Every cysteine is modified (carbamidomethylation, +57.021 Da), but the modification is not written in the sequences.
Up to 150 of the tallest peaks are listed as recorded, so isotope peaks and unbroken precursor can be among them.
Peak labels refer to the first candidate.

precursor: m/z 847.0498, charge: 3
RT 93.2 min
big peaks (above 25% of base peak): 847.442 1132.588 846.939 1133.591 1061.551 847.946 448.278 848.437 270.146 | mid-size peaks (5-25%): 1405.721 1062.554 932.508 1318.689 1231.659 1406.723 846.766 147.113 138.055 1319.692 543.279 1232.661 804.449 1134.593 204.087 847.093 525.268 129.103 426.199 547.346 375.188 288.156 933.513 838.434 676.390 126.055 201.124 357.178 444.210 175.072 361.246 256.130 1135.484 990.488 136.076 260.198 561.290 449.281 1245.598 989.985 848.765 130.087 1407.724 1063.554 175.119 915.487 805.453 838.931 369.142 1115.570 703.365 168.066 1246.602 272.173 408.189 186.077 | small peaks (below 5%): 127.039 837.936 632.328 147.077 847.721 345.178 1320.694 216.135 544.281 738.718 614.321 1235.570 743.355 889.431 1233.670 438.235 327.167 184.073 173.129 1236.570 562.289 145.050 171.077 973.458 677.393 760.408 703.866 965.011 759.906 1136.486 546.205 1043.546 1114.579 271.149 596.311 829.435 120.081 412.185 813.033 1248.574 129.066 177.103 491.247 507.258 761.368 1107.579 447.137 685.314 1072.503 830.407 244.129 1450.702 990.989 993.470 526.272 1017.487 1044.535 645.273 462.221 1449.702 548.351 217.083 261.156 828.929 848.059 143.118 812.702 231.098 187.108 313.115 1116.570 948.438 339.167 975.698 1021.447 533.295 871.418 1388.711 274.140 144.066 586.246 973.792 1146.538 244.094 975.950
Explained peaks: 147.113 (y1 +K), 261.156 (y2 +N), 491.247 (y4 +TE), 1021.447 (y9), 1135.484 (y10 +N), 1248.574 (y11 +L), 217.083 (b2 +TD), 447.137 (b4 +DD), 546.205 (b5 +V), 645.273 (b6 +V), 129.103 (y1-H2O), 130.087 (y1-NH3), 244.129 (y2-NH3), 1136.486 (y10 13C)
Assignment: TDDDVVSSTNGSLLNDDQTATENK
P(correct): 0.90
Next best: none
Modified residues: none
Monoisotopic mass: 2538.1205 Da
Precursor error: +2.8 ppm
Explained intensity: 6%
Cleavages seen: 10 of 23
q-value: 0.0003
Species: Bombyx mori
Stretches of unproven order: T1-D2, S7-L13, D16-A20, T21-E22
Further peaks fit a co-eluting peptide: SSISSVAEQQEVSTLK (2+), giving 175.072 (b2), 260.198 (y2), 288.156 (b3), 361.246 (y3), 375.188 (b4), 448.278 (y4), 462.221 (b5), 547.346 (y5), 561.290 (b6), 632.328 (b7), 676.390 (y6), 761.368 (b8), 804.449 (y7), 889.431 (b9), 932.508 (y8), 1017.487 (b10), 1061.551 (y9), 1132.588 (y10), 1231.659 (y11), 1245.598 (b12), 1318.689 (y12), 1405.721 (y13)

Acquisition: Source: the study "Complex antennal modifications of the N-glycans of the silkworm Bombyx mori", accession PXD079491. Origin (species): Bombyx mori. The study characterises the N-glycome and N-glycoproteome of the silkworm Bombyx mori larvae and pupae, including virus-susceptible and virus-resistant strains, and finds glucuronylated and phosphorylcholine-modified glycans. The deposited run is a HILIC-enriched tryptic glycopeptide sample used to identify which proteins carry these glycans. Sample details: extract: HILIC glycopeptide enrichment, trypsin in-solution digest. Proteolysis: trypsin. MS instrument: Q Exactive HF | fragmentation: HCD.